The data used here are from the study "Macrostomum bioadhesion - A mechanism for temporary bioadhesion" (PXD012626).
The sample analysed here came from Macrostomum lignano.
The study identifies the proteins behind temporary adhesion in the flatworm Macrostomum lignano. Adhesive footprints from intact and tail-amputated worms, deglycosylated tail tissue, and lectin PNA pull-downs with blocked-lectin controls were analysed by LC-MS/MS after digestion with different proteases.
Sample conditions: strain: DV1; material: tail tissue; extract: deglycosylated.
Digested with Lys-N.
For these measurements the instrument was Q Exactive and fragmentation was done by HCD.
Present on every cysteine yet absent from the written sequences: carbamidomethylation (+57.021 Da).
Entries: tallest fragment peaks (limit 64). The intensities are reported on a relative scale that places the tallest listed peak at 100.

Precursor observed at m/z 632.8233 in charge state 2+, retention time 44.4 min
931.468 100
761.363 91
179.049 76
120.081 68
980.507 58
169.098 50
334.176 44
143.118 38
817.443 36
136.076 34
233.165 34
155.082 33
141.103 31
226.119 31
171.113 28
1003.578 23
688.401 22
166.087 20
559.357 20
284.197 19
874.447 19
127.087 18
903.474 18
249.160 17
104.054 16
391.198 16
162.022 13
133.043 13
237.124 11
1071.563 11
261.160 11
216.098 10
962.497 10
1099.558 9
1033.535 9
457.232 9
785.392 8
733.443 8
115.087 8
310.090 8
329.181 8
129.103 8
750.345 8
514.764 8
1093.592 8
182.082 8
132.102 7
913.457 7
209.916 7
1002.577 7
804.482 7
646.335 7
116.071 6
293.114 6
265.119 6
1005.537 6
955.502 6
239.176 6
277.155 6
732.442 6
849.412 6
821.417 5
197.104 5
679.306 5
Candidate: GRISTMDLGPAF (99%)
PTMs: none
Molecular formula: C55H89N15O17S
Monoisotopic mass: 1263.6282 Da
Error: +3.1 ppm
Bonds covered: 7 of 11
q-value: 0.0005
Stretches of unproven order: G1-T5
Annotation: 104.054 is imm M, 120.081 is imm F, 166.087 is y1, 197.104 is b2-NH3, 226.119 is internal GPA, 237.124 is y2, 334.176 is y3, 391.198 is y4, 457.232 is b9-H2O++, 514.764 is b10++, 646.335 is b6, 750.345 is y7, 761.363 is b7, 874.447 is b8, 903.474 is a9, 913.457 is b9-H2O, 931.468 is b9, 1071.563 is a11, 1099.558 is b11